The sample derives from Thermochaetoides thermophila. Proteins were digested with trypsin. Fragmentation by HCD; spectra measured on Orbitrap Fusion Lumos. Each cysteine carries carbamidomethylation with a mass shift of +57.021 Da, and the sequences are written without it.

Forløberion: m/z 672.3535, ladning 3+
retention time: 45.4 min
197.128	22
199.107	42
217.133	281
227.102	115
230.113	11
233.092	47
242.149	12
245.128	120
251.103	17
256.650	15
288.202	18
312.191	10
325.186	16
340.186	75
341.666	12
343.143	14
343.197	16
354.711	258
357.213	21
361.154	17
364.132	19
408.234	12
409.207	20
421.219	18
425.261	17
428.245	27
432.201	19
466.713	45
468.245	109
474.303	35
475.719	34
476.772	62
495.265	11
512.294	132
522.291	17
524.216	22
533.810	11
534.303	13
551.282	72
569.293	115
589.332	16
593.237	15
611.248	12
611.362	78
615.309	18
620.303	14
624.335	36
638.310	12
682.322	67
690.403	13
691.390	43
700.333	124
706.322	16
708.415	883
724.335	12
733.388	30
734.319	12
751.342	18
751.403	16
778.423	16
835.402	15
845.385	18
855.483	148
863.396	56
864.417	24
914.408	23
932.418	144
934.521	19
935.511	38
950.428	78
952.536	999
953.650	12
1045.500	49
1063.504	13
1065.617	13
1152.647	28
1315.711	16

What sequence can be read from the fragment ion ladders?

From precursor m/z 672.3535 and charge 3+, the neutral mass comes to 2014.039 Da.

y ions, from the C-terminus, starting at water plus a proton (19.018):
y2 288.202: +269.184 = a gap that may be L/I + R (this step gives no order)
y3 425.261: +137.059 = H
y4 512.294: +87.033 = S
y5 611.362: +99.068 = V
y6 708.415: +97.053 = P
y7 855.483: +147.068 = F
y8 952.536: +97.053 = P
y9 1065.617: +113.081 = L/I
y10 1152.647: +87.030 = S
y11 1315.711: +163.064 = Y
The last y ion falls 699.33 short of MH+, which corresponds to an unassigned stretch

b series (read from the N-terminus; start 1.007, a proton):
b2 227.102: +226.095 = a gap that may be E + P (this step gives no order)
b3 340.186: +113.084 = L/I
b4 468.245: +128.059 = Q
b5 569.293: +101.048 = T
b6 700.333: +131.040 = M
b7 863.396: +163.063 = Y
b8 950.428: +87.032 = S
b9 1063.504: +113.076 = L/I

The steps fix [226.095]LQTMYSLPFPVSH[269.184], where a mass stands for residues that they leave open. Read L as L or I.

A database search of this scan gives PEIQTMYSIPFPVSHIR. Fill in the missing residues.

226.095 = PE (calculated 226.095)
269.184 = IR (calculated 269.185)
Whole peptide: calculated 2014.035 Da, measured 2014.039.

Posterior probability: 99%
Peak identities:
197.128 int PV
199.107 a2
217.133 int PF-CO
227.102 b2
230.113 int QT
233.092 int YS-H2O
242.149 int IQ
245.128 int PF
251.103 int YS
256.650 y4++
288.202 y2
312.191 a3
325.186 int IQT-H2O
340.186 b3
343.143 int QTM-H2O
343.197 int IQT
354.711 y6++
361.154 int QTM
408.234 y3-NH3
421.219 int PVSH
425.261 y3
428.245 y7++
468.245 b4
476.772 y8++
495.265 y4-NH3
512.294 y4
524.216 int QTMY
534.303 int PVSHI
551.282 b5-H2O
569.293 b5
611.362 y5
682.322 b6-H2O
690.403 y6-H2O
691.390 y6-NH3
700.333 b6
708.415 y6
835.402 a7
845.385 b7-H2O
855.483 y7
863.396 b7
932.418 b8-H2O
934.521 y8-H2O
935.511 y8-NH3
950.428 b8
952.536 y8
1045.500 b9-H2O
1063.504 b9
1065.617 y9
1152.647 y10
1315.711 y11